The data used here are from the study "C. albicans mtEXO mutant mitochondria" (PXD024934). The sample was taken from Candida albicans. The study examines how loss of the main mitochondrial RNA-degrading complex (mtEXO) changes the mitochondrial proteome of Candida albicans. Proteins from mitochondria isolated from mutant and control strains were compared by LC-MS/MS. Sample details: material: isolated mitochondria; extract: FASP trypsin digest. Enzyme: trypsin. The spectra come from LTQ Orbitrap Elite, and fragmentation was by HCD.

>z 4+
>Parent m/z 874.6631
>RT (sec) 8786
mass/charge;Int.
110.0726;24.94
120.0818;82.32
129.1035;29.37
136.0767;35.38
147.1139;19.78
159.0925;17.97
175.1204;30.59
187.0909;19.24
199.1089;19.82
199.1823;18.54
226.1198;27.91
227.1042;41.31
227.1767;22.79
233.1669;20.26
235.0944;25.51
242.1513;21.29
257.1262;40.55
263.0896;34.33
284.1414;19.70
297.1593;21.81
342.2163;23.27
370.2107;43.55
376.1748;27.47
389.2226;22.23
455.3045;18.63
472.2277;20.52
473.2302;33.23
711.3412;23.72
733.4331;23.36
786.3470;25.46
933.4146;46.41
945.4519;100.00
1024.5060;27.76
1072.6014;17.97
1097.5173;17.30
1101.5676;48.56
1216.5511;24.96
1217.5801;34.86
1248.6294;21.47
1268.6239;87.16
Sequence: YHENIEFPWPEPQALEDGPLSTPENVAMER
Assignment confidence: 60%
Runners-up: none in contention
Precursor neutral mass: 3494.623 Da
Fragment matches:
m/z 175.1204: y1
m/z 945.4519: y8
m/z 473.2302: y8 2+
m/z 786.3470: b6
m/z 933.4146: b7
m/z 1216.5511: b9
m/z 297.1593: internal PQA
m/z 110.0726: immonium H
m/z 120.0818: immonium F
m/z 136.0767: immonium Y
m/z 159.0925: immonium W